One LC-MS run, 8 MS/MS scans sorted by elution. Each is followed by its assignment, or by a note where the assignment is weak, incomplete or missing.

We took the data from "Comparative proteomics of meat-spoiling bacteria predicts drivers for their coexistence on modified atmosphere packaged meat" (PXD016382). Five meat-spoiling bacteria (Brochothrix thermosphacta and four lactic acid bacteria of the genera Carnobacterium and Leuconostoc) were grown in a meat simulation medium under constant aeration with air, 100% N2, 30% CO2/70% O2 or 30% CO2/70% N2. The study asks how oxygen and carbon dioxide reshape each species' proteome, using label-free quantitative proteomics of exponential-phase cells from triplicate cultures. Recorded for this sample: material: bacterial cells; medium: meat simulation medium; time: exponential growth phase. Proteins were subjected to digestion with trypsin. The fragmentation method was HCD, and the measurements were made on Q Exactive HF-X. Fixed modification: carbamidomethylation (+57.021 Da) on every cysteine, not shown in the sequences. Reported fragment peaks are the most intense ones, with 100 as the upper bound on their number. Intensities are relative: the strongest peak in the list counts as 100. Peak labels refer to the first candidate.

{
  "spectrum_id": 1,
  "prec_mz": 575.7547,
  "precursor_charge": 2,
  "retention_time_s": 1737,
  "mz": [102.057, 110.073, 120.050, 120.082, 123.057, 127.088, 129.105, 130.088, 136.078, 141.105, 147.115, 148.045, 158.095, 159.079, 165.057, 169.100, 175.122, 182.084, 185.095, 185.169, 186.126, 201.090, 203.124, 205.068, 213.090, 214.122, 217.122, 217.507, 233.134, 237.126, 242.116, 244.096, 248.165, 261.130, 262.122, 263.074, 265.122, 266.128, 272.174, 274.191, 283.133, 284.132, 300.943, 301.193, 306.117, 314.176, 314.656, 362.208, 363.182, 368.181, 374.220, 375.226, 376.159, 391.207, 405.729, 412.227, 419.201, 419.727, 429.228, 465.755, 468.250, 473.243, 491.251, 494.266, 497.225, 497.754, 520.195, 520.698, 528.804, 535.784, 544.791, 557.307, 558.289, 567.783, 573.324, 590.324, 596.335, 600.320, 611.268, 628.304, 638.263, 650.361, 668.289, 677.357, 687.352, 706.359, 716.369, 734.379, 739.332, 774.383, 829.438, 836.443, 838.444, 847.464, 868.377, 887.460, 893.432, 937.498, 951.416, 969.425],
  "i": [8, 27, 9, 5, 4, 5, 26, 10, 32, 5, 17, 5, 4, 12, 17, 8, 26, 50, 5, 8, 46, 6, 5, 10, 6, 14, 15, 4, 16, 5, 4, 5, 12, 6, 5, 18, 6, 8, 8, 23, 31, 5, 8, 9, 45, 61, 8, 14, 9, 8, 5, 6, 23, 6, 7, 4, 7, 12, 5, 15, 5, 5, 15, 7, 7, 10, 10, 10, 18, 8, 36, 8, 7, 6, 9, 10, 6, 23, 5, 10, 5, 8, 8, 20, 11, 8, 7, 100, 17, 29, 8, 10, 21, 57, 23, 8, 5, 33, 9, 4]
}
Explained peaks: 182.08 y1 +Y; 283.13 y2 +T; 368.18 b3 +VMH; 497.23 b4 +E; 611.27 b5 +N; 668.29 b6 +G; 739.33 b7 +A; 868.38 b8 +E; 969.43 b9 +T; 265.12 y2-H2O; 951.42 b9-H2O; 203.12 a2; 102.06 E immonium; 110.07 H immonium; 136.08 Y immonium
Rank 1: VMHENGAETY
P(correct): 0.99
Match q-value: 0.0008
Species: Brochothrix thermosphacta
Termini: one end was not made by the enzyme
Order taken from the database: V1-H3

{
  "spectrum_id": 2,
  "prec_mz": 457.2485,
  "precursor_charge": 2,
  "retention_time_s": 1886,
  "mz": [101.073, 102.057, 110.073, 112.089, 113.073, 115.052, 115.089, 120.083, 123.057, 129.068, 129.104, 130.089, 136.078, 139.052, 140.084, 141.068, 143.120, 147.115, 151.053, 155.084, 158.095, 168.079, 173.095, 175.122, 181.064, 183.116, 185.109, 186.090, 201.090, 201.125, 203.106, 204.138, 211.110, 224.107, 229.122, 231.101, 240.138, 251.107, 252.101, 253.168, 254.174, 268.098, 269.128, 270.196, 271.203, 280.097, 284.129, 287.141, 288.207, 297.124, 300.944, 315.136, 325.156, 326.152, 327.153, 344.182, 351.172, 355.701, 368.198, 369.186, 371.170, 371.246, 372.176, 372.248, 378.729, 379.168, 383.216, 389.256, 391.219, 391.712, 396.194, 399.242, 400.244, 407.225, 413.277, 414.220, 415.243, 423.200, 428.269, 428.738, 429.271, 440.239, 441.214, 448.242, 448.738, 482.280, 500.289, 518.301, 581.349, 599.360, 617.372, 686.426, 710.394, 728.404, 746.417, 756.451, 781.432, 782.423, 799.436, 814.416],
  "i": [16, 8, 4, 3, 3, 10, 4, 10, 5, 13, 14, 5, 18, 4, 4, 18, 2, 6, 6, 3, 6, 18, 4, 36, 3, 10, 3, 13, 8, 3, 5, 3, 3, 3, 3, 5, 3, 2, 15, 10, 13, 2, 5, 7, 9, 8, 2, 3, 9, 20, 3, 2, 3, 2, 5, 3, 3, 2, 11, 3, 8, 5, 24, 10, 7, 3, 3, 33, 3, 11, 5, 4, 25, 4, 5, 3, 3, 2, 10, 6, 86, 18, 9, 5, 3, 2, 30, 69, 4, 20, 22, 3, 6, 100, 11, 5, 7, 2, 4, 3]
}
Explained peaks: 175.12 y1 +R; 288.21 y2 +L; 389.26 y3 +T; 518.30 y4 +E; 617.37 y5 +V; 728.40 y6 +E[Dehydrated]; 799.44 y7 +A; 428.74 y8^2 +G; 115.05 b2 +GG; 186.09 b3 +A; 297.12 b4 +E[Dehydrated]; 396.19 b5 +V; 270.20 y2-H2O; 371.25 y3-H2O; 500.29 y4-H2O; 599.36 y5-H2O; 710.39 y6-H2O; 355.70 y6-H2O^2; 781.43 y7-H2O; 782.42 y7-NH3; 391.22 y7-H2O^2; 391.71 y7-NH3^2; 168.08 b3-H2O; 158.10 a3; 269.13 a4; 368.20 a5; 448.24 precursor-H2O^2; 448.74 precursor-NH3^2; 101.07 int(GA-CO); 129.07 int(GA); 183.12 int(E[Dehydrated]V-CO); 201.13 int(VE-CO); 203.11 int(ET-CO); 211.11 int(E[Dehydrated]V); 229.12 int(VE); 231.10 int(ET); 102.06 E immonium; 112.09 R-NH3 immonium
Rank 1: GGAE[Dehydrated]VETLR
P(correct): 0.65
Alternative assignments: GGAEVE[Dehydrated]TLR [0.15]; GGAEVET[Dehydrated]LR [0.05]
Species: Brochothrix thermosphacta

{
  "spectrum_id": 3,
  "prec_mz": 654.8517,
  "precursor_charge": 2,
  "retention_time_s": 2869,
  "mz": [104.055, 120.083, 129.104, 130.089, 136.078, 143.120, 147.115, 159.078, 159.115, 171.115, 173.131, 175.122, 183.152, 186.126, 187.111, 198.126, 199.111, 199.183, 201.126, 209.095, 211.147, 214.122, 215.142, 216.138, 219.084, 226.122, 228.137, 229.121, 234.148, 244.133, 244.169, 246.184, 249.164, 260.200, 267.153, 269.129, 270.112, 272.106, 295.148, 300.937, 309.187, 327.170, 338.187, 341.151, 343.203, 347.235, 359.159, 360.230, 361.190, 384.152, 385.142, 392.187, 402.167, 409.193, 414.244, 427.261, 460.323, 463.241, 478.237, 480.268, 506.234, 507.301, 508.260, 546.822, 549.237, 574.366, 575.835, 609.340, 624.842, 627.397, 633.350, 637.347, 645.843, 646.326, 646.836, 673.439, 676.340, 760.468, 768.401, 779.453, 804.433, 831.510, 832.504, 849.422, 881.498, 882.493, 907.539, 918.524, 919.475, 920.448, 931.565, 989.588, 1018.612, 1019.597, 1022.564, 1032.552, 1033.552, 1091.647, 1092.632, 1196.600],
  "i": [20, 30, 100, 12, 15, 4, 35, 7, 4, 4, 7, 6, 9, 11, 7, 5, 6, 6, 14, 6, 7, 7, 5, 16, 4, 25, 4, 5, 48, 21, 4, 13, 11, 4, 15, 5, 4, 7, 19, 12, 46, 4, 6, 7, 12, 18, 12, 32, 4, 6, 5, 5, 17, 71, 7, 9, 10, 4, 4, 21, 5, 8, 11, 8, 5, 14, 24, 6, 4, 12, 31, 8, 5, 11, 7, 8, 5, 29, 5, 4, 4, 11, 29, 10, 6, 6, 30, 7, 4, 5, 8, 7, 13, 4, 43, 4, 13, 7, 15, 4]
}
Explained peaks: 147.12 y1 +K; 234.15 y2 +S; 347.24 y3 +I; 460.32 y4 +I; 574.37 y5 +N; 673.44 y6 +V; 760.47 y7 +S; 907.54 y8 +F; 1022.56 y9 +D; 575.84 y10^2 +K; 402.17 b3 +[Carbamyl]-DKD; 549.24 b4 +F; 129.10 y1-H2O; 130.09 y1-NH3; 216.14 y2-H2O; 269.13 b2-H2O; 270.11 b2-NH3; 385.14 b3-NH3; 645.84 precursor-H2O^2; 414.24 int(SVNI); 478.24 int(KDFS); 120.08 F immonium
Rank 1: [Carbamyl]-DKDFSVNIISK
P(correct): 0.90
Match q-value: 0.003
Species: Brochothrix thermosphacta
Order taken from the database: none

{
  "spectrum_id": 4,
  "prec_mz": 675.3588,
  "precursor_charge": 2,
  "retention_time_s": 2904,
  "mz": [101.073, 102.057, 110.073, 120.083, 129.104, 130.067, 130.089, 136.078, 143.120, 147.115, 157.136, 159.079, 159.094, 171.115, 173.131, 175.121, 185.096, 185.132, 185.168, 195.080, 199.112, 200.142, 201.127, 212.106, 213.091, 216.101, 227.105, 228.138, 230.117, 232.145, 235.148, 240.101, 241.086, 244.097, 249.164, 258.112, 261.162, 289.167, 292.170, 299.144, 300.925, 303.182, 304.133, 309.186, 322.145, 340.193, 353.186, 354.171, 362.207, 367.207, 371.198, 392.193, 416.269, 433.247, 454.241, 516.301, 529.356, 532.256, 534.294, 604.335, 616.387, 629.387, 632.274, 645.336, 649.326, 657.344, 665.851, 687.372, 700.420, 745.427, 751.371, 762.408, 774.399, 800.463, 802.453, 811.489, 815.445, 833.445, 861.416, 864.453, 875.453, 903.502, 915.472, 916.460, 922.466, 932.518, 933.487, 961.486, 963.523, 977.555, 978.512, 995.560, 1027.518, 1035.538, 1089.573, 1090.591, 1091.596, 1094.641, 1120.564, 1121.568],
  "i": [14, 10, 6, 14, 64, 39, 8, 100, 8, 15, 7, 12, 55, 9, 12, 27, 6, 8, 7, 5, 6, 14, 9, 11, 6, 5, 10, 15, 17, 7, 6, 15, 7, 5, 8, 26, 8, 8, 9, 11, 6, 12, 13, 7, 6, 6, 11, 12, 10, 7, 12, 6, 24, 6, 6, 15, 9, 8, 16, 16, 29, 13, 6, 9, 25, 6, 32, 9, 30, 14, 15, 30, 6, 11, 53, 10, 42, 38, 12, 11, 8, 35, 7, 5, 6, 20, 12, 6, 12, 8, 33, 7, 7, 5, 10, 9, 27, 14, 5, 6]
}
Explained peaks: 175.12 y1 +R; 289.17 y2 +N; 516.30 y4 +NI; 629.39 y5 +L; 700.42 y6 +A; 815.45 y7 +D; 978.51 y8 +Y; 1091.60 y9 +L; 258.11 b2 +QE; 371.20 b3 +L; 961.49 y8-NH3; 240.10 b2-H2O; 241.09 b2-NH3; 353.19 b3-H2O; 354.17 b3-NH3; 101.07 a1; 230.12 a2; 665.85 precursor-H2O^2; 102.06 E immonium; 136.08 Y immonium
Rank 1: QELYDALNINR selected as M+1
P(correct): 0.99
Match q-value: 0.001
Order taken from the database: Q1-E2, N8-I9

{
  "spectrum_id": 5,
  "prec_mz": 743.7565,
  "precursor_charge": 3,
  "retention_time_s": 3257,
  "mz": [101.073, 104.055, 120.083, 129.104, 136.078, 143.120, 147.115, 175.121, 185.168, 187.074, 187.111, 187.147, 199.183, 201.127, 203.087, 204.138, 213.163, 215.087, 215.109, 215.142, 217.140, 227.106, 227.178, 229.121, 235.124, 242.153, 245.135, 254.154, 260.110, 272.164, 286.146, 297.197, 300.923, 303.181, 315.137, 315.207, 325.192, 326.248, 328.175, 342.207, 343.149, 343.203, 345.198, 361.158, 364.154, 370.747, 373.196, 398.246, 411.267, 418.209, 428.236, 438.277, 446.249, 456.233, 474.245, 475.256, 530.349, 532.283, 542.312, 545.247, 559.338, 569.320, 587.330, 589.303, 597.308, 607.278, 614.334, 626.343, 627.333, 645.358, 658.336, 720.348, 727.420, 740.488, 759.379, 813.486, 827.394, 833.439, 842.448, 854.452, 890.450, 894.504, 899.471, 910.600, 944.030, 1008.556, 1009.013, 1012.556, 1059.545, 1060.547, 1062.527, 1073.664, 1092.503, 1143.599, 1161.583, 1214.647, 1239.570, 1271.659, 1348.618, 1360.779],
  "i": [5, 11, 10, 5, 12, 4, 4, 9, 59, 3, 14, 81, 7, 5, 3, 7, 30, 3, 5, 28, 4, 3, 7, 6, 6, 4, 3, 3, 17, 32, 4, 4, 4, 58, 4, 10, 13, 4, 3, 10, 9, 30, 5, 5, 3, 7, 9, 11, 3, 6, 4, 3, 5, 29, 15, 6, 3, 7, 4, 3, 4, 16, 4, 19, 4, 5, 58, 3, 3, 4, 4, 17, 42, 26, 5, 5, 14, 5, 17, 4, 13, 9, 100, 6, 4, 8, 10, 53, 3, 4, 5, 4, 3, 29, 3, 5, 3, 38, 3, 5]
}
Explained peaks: 175.12 y1 +R; 530.35 y4 +INK; 740.49 y6 +PI; 370.75 y6^2; 910.60 y8 +GI; 1073.66 y9 +Y; 1360.78 y12 +SAE; 894.50 y16^2; 944.03 y17^2 +V; 1008.56 y18^2 +E; 213.16 b2 +LV; 342.21 b3 +E; 185.17 a2; 101.07 Q immonium; 136.08 Y immonium
Rank 1: LVEVGEQISAEYGIPIINKR selected as M+1
P(correct): 0.90
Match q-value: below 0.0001
Species: Brochothrix thermosphacta
Order taken from the database: L1-V2, G5-I8, S9-E11, G13-I14, P15-I16, I17-K19

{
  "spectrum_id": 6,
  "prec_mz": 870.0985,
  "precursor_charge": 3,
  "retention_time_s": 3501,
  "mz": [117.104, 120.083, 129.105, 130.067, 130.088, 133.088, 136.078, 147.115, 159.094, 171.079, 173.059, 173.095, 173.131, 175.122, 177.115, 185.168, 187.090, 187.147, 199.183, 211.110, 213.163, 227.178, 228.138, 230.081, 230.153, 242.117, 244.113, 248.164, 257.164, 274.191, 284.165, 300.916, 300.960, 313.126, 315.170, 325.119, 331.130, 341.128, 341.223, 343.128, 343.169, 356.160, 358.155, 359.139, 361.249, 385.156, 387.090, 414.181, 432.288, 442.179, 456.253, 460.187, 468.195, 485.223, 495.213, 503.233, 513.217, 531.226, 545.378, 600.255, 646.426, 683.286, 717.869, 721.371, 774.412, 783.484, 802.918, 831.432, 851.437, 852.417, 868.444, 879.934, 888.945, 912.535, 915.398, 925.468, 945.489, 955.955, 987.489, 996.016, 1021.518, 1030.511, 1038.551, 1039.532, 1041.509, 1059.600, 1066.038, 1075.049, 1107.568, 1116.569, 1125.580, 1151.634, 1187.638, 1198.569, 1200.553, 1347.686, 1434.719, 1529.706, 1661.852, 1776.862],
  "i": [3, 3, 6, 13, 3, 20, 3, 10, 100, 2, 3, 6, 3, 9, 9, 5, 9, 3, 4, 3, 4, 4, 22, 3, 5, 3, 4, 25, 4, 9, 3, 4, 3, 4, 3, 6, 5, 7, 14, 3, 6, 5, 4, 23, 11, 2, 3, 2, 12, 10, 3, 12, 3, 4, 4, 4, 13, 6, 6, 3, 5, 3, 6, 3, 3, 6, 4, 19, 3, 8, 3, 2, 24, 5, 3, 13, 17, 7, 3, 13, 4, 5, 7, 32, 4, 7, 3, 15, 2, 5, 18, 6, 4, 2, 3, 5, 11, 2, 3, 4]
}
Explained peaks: 147.12 y1 +K; 248.16 y2 +T; 361.25 y3 +I; 432.29 y4 +A; 545.38 y5 +L; 646.43 y6 +T; 783.48 y7 +H; 912.54 y8 +E; 1059.60 y9 +F; 1347.69 y11 +CQ; 1434.72 y12 +S; 717.87 y12^2; 774.41 y13^2 +L; 802.92 y14^2 +G; 1661.85 y15 +G; 831.43 y15^2; 1776.86 y16 +D; 888.95 y16^2; 945.49 y17^2 +I; 996.02 y18^2 +T; 1039.53 y19^2 +S; 1075.05 y20^2 +A; 1125.58 y21^2 +T; 173.06 b2 +N[Deamidated]G; 359.14 b3 +W; 460.19 b4 +T; 531.23 b5 +A; 129.11 y1-H2O; 130.09 y1-NH3; 230.15 y2-H2O; 879.93 y16-H2O^2; 987.49 y18-NH3^2; 1030.51 y19-H2O^2; 1066.04 y20-H2O^2; 1116.57 y21-H2O^2; 341.13 b3-H2O; 442.18 b4-H2O; 513.22 b5-H2O; 600.26 b6-H2O; 503.23 a5; 173.10 int(TA); 228.14 int(GGL); 230.08 int(DGG); 244.11 int(GW); 315.17 int(GGLS); 343.17 int(IDGG); 414.18 int(FEH); 120.08 F immonium; 159.09 W immonium
Rank 1: N[Deamidated]GWTASTIDGGLSCQFEHTLAITK
P(correct): 0.99
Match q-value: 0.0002
Species: Brochothrix thermosphacta
Order taken from the database: N1-G2, C14-Q15

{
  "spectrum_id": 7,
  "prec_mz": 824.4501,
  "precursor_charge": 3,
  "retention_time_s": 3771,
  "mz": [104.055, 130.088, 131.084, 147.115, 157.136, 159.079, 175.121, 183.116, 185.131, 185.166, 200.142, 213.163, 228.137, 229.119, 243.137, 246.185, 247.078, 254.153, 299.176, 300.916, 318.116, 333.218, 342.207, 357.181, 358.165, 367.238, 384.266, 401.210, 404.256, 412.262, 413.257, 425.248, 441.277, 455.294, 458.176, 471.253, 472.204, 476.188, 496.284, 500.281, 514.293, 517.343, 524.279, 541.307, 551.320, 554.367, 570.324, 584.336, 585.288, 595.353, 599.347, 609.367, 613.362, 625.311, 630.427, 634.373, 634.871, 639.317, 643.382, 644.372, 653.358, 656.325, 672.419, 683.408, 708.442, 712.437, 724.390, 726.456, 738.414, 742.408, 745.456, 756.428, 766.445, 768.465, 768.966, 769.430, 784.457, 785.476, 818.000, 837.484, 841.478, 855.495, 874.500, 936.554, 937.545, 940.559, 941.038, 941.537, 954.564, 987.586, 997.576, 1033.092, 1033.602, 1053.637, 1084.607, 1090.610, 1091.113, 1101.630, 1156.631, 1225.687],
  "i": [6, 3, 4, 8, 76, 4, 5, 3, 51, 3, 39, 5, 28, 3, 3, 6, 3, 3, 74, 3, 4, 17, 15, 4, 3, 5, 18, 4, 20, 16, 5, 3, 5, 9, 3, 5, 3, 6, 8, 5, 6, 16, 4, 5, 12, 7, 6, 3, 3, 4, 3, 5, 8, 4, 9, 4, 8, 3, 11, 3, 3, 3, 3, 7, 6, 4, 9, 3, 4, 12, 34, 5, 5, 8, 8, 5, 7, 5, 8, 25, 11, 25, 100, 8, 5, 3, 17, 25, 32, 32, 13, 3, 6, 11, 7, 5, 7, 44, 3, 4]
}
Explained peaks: 175.12 y1 +R; 672.42 y6; 768.47 y14^2; 818.00 y15^2 +V; 941.04 y17^2 +MD; 997.58 y18^2 +I; 1033.09 y19^2 +A; 1090.61 y20^2 +D; 159.08 b2 +SA; 476.19 b5 +MDA; 458.18 b5-H2O; 131.08 a2; 104.06 M immonium; 768.97 y14^2+i; 941.54 y17^2+i; 1033.60 y19^2+i; 1091.11 y20^2+i
Rank 1: SAMDAIMDVGRPAQIQLAVLVDR selected as M+2
P(correct): 0.85
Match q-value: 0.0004
Species: Brochothrix thermosphacta
Order taken from the database: S1-A2, M7-D8, G10-L17, A18-D22

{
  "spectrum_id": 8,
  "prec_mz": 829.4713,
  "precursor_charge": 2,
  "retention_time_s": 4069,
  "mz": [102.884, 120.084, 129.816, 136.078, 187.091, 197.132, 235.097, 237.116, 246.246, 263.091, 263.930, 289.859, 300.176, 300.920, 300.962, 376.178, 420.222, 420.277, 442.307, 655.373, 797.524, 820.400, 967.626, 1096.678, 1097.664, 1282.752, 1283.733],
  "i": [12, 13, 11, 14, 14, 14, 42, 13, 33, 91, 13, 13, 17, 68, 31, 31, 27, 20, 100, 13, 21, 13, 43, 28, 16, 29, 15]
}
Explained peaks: 442.31 y4; 797.52 y7 +ELI; 967.63 y9 +GI; 1096.68 y10 +E; 1282.75 y11 +W; 263.09 b2 +MM; 376.18 b3 +I; 235.10 a2; 197.13 int(PV); 300.18 int(IW)
Rank 1: MMIWEGIELIPVVK
P(correct): 0.90
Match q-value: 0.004
Species: Brochothrix thermosphacta
Termini: one end was not made by the enzyme
Order taken from the database: G6-I7, E8-I10, P11-K14